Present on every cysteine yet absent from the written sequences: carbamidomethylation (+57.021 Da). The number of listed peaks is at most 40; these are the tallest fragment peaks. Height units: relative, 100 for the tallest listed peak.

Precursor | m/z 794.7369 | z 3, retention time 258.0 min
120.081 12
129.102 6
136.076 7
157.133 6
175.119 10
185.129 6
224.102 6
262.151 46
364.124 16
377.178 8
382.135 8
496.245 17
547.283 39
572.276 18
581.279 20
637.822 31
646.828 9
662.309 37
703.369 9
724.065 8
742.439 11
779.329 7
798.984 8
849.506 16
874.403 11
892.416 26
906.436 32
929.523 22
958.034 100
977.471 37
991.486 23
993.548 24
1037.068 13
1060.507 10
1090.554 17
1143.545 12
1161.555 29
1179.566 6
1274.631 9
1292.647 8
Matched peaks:
175.12: y1
262.15: y2
377.18: y3
547.28: y5
662.31: y6
906.44: y8
977.47: y9
1090.55: y10
779.33: b7
892.42: b8
991.49: b9
496.25: b9^2+
1179.57: b11
1292.65: b12
646.83: b12^2+
703.37: b13^2+
874.40: b8-H2O
1060.51: b10-H2O
1161.56: b11-H2O
581.28: b11-H2O^2+
1274.63: b12-H2O
637.82: b12-H2O^2+
157.13: int(LA-CO)
185.13: int(LA)
Match: [-17.0265]-QDQIHSSIVSTLLALMDGLDSR [0.99]
PTMs: cyclisation to pyroglutamate on the N-terminus
Elemental formula: C101H168N28O36S
Theoretical neutral mass: 2381.1897 Da
Precursor mass error: -0.3 ppm
Share of listed intensity explained: 61%
Protein match: ATPase family AAA domain-containing protein 2 (ATAD2, Q6PL18)
Position in protein: 544-565

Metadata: The sample under study is from Homo sapiens. Conditions of this sample: material: cell line; strain: SNU119. Enzymatic digestion was performed using trypsin. Fragmentation type: HCD.